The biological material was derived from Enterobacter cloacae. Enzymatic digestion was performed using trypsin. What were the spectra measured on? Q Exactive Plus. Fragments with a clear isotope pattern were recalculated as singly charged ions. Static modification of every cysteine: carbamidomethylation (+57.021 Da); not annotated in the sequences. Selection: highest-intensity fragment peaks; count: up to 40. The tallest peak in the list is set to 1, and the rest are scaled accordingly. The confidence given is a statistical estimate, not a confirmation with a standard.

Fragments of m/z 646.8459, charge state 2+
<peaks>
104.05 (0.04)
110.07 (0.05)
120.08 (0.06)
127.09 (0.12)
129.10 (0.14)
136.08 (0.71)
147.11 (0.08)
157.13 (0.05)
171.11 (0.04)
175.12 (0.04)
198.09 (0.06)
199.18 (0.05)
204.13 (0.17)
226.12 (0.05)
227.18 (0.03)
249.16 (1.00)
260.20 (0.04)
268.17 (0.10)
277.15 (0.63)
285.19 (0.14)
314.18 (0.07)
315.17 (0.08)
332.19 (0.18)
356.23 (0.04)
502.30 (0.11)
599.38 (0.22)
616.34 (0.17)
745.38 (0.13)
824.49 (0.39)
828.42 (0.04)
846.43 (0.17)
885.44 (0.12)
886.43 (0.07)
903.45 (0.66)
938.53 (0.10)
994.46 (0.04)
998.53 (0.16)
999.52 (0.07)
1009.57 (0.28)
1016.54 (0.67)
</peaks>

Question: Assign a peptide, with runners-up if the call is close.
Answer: YLLGTENGIQGK
Conf.: 99%

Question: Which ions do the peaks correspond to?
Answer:
249.16 a(2)
136.08 imm(Y)
1016.54 y(10)
903.45 y(9)
277.15 b(2)
332.19 y(3)
616.34 y(6)
204.13 y(2)
846.43 y(8)
998.53 y(10)-H2O
129.10 y(1)-H2O
745.38 y(7)
885.44 y(9)-H2O
502.30 y(5)
147.11 y(1)
315.17 y(3)-NH3
886.43 y(9)-NH3
999.52 y(10)-NH3
314.18 y(3)-H2O
199.18 internal LL-CO
171.11 internal LG
828.42 y(8)-H2O
227.18 internal LL

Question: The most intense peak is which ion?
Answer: That peak, m/z 249.16, is a(2): the first 2 residues (YL), charge 1+, minus CO.